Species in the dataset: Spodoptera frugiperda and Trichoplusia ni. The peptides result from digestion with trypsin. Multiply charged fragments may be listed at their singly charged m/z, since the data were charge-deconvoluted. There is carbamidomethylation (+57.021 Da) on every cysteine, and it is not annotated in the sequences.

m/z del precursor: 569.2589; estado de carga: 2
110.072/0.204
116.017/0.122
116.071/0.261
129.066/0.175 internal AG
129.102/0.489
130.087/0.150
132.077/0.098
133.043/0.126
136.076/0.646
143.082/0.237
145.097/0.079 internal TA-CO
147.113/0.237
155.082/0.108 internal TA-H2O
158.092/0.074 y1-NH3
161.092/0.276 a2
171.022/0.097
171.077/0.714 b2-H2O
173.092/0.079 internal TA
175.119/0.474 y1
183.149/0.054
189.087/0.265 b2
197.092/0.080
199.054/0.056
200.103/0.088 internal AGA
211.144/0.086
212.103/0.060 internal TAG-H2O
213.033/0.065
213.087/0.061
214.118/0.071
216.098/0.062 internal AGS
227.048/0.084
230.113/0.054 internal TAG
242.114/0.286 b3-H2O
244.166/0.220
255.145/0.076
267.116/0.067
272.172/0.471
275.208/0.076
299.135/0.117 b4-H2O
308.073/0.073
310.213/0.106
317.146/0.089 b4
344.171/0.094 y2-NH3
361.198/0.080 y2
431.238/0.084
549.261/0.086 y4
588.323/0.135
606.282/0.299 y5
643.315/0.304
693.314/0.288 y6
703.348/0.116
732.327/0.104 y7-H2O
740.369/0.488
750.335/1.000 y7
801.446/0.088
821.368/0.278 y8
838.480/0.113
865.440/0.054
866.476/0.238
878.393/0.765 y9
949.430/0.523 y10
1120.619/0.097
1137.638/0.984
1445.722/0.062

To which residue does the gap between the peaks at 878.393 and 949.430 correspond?
With a residue mass of 71.037, alanine (A) matches the gap of 71.037.

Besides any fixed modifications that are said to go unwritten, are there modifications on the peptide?
Negative.

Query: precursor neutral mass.
Result 1136.503 Da; calc: (m/z − 1.00728) × 2.

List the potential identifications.
STAGAGSGGMWR - very high

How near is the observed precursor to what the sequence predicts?
The error is 0.0 ppm, given a calculated m/z of 569.2589.

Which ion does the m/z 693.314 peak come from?
The identity of the m/z 693.314 peak is y6: the last 6 residues (SGGMWR), charge 1+.

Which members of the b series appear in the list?
b2 and b4.

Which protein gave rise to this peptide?
Protein transport protein Sec61 subunit beta (LOC118272987, A0A2H1VHW2, Spodoptera frugiperda), residues 48 to 59.